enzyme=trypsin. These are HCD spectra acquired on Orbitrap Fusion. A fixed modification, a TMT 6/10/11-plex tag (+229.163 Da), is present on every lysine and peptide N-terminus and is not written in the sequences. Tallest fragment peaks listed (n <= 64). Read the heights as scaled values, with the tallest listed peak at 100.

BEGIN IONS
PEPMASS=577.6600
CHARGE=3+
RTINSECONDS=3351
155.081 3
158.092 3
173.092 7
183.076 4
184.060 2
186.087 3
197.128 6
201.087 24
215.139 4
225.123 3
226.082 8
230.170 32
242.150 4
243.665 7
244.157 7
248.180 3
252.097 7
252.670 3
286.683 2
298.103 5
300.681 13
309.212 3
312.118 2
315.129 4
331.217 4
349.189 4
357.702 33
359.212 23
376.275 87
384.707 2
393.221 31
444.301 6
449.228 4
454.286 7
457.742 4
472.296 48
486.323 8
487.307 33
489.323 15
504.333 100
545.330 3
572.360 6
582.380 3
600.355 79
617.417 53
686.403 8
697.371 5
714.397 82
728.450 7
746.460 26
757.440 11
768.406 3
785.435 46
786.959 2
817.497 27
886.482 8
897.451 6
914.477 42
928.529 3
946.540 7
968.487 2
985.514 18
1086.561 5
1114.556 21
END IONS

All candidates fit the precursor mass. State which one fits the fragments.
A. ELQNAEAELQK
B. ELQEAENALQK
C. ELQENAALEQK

It is A, ELQNAEAELQK. Ion types: b and y; matched: 16 for A, 9 for B and 10 for C.

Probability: 99%
Annotation:
158.092: internal NA-CO
173.092: internal AE-CO
183.076: internal AE-H2O
186.087: internal NA
201.087: internal AE
230.170: tag ion
242.150: internal LQ
244.157: y2-NH3++
252.670: y2++
309.212: y3++
315.129: internal NAE
331.217: a1
359.212: b1
376.275: y1
444.301: a2
454.286: b2-H2O
472.296: b2
486.323: y2-H2O
487.307: y2-NH3
504.333: y2
572.360: a3
600.355: b3
617.417: y3
686.403: a4
697.371: b4-NH3
714.397: b4
728.450: y4-H2O
746.460: y4
757.440: a5
768.406: b5-NH3
785.435: b5
817.497: y5
886.482: a6
897.451: b6-NH3
914.477: b6
928.529: y6-H2O
946.540: y6
968.487: b7-NH3
985.514: b7
1086.561: a8
1114.556: b8